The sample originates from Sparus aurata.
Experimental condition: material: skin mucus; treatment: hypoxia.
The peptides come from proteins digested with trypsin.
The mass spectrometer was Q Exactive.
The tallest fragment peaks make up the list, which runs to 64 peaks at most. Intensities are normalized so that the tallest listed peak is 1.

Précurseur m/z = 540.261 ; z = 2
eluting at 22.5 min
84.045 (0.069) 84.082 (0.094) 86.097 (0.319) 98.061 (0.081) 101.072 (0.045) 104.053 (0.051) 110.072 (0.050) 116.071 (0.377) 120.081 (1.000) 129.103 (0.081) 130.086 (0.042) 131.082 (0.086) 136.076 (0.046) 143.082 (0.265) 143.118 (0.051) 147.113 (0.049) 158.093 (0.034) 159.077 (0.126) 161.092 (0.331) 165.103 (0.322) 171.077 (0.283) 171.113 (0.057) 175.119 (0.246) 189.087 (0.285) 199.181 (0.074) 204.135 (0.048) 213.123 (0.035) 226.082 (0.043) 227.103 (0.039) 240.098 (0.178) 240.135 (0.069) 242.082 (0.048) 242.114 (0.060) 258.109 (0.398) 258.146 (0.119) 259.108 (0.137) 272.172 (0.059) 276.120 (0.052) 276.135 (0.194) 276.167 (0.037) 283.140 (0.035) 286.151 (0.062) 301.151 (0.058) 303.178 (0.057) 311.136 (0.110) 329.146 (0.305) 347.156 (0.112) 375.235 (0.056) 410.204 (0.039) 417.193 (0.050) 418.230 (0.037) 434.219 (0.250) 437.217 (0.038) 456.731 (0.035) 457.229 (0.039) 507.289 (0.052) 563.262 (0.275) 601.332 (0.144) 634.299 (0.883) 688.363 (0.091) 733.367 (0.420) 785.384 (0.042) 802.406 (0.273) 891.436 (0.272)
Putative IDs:
1. STSAVAEMQR, 99%
Intensity explained: 52%
Cleavages seen: 8 of 9
Precursor neutral mass: 1078.507 Da
Order taken from the database: S1-T2
Fragment assignments: 84.045 imm. E-H2O; 101.072 imm. Q; 104.053 imm. M; 131.082 SA-CO internal; 143.118 AV-CO internal; 158.093 y1-NH3; 159.077 SA internal; 161.092 a2; 171.077 b2-H2O; 171.113 AV internal; 175.119 y1; 189.087 b2; 240.135 SAV-H2O internal; 258.109 b3-H2O; 258.146 SAV internal; 276.120 b3; 286.151 y2-NH3; 303.178 y2; 329.146 b4-H2O; 347.156 b4; 417.193 y3-NH3; 434.219 y3; 437.217 y8-H2O++; 563.262 y4; 634.299 y5; 733.367 y6; 891.436 y8
Probable co-eluting peptide: FQNSPEVTR, 2+, precursor 539.27. Ions: 276.135 b2; 276.167 y2; 375.235 y3; 601.332 y5; 688.363 y6; 802.406 y7